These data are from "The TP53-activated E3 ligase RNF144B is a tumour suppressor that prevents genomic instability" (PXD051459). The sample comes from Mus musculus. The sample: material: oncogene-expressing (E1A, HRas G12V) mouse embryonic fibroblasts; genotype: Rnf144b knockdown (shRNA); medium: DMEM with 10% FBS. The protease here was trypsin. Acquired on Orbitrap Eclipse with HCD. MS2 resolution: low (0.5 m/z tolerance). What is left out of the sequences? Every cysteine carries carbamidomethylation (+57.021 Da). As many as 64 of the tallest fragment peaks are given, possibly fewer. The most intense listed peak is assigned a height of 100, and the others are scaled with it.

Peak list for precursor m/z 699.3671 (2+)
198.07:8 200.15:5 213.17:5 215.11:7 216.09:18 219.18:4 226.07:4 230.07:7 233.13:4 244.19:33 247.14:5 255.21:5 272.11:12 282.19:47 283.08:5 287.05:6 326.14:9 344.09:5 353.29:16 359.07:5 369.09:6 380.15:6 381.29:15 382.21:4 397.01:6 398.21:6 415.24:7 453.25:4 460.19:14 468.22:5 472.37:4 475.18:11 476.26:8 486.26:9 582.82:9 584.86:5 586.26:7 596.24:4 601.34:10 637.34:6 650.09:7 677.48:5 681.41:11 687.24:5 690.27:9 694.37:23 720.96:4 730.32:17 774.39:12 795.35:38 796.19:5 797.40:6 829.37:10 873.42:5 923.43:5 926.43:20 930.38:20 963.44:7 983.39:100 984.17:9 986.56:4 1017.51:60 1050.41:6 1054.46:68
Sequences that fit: {"PALVSTVEGGQDPK": 0.99}
PTMs: none | Molecular formula: C60H100N16O22 | Monoisotopic mass: 1396.7198 Da | Precursor mass error: -0.1 ppm | Share of listed intensity explained: 33% | Cleavages seen: 8 of 13 | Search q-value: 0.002 | Protein: Protein RRP5 homolog (Pdcd11, Q6NS46) | Protein positions: 708-721 | Observed mass: 1396.720 Da | Residues the ladder does not order: P1-L3, G9-Q11, P13-K14
Peak labels:
- y2, 244.19
- y3, 359.07
- y6, 601.34
- y7, 730.32
- y8, 829.37
- y8++, 415.24
- y9, 930.38
- y10, 1017.51
- b3, 282.19
- b4, 381.29
- b5, 468.22
- b8, 797.40
- y2-H2O, 226.07
- a4, 353.29
- precursor-H2O++, 690.27
- b4 13C, 382.21